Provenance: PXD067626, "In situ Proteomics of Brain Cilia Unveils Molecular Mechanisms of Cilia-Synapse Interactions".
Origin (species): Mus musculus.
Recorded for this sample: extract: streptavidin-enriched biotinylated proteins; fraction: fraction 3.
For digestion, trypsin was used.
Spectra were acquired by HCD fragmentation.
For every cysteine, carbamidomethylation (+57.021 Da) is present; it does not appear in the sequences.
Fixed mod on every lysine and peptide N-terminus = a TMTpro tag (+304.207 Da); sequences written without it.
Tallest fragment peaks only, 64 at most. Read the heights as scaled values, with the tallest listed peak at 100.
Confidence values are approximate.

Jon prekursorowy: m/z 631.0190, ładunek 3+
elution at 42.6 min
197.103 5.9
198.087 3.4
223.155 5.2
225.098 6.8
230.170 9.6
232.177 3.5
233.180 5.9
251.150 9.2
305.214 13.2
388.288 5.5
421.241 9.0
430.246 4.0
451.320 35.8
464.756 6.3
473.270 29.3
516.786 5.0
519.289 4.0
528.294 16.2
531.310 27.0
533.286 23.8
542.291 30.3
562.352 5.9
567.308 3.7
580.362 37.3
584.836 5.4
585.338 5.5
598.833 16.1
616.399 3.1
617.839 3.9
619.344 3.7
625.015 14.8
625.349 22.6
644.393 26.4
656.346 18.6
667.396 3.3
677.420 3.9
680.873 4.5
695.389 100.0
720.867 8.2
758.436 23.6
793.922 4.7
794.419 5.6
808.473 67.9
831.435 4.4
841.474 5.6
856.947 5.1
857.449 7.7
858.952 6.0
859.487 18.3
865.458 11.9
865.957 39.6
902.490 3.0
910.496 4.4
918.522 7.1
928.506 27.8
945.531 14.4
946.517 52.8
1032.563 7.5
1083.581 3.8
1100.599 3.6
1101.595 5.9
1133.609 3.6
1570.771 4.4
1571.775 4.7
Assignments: 695.39 is y3, 808.47 is y4, 946.52 is b6, 580.36 is y2, 451.32 is y1, 542.29 is b7 2+, 473.27 is y5 2+, 928.51 is b6-H2O, 531.31 is b2, 644.39 is b3, 533.29 is b7-H2O 2+, 758.44 is b4, 625.35 is prec-NH3 3+, 656.35 is b9 2+, 859.49 is b5, 598.83 is b8 2+, 625.02 is prec-H2O 3+, 945.53 is y5, 305.21 is cleaved tag, 251.15 is internal HL, 720.87 is b10 2+, 1032.56 is y6, 918.52 is a6, 225.10 is internal SH, 464.76 is y5-NH3 2+, 197.10 is internal SH-CO, 562.35 is y2-H2O, 841.47 is b5-H2O, 223.16 is internal HL-CO, 516.79 is y6 2+, 680.87 is y9 2+, 1083.58 is b7, 567.31 is y7 2+, 1133.61 is y7, 616.40 is a3
Hits:
#1 PEINTSHLDEK | firm
Elemental formula: C70[13C]14H137N17[15N]4O27
Theoretical neutral mass: 1890.0344 Da
Precursor error: +0.4 ppm
Backbone bonds with an ion: 9 of 10
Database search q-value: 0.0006
Protein's organism: Mus musculus
Observed mass: 1890.035 Da